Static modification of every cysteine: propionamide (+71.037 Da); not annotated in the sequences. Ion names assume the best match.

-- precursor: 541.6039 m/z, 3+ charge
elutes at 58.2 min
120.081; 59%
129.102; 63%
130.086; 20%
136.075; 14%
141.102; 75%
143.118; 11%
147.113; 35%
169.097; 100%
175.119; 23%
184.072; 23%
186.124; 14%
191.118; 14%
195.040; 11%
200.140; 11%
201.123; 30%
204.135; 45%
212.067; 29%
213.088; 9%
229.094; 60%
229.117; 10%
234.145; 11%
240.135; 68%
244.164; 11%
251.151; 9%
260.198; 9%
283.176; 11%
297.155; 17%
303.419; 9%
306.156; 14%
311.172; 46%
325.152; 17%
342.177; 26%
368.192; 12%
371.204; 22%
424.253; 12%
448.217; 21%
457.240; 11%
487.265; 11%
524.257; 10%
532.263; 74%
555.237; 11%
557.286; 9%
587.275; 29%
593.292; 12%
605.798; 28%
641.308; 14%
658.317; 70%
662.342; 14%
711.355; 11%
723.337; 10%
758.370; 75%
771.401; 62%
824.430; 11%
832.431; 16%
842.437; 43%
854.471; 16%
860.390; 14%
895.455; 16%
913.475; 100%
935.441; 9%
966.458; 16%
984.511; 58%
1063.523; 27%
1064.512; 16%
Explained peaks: 147.113 [y1+ +K], 204.135 [y2+ +G], 758.370 [y7+], 448.217 [y8++ +H], 966.458 [y9+ +A], 1063.523 [y10+ +P], 532.263 [y10++], 605.798 [y11++ +F], 229.094 [b2+ +NN], 342.177 [b3+ +L], 129.102 [y1-H2O+], 130.086 [y1-NH3+], 186.124 [y2-H2O+], 212.067 [b2-NH3+], 325.152 [b3-NH3+], 306.156 [int PAH], 120.081 [immonium F]
Top candidate: NNLAFPAHPQDVDGK [0.99]
Theoretical neutral mass: 1621.7849 Da
Error: +3.1 ppm
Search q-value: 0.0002
Organism: Homo sapiens
Neutral mass: 1621.790 Da

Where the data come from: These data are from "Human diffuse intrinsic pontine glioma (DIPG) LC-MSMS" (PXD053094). Organism of origin: Homo sapiens. enzyme=trypsin. Data were collected with HCD fragmentation on Q Exactive HF.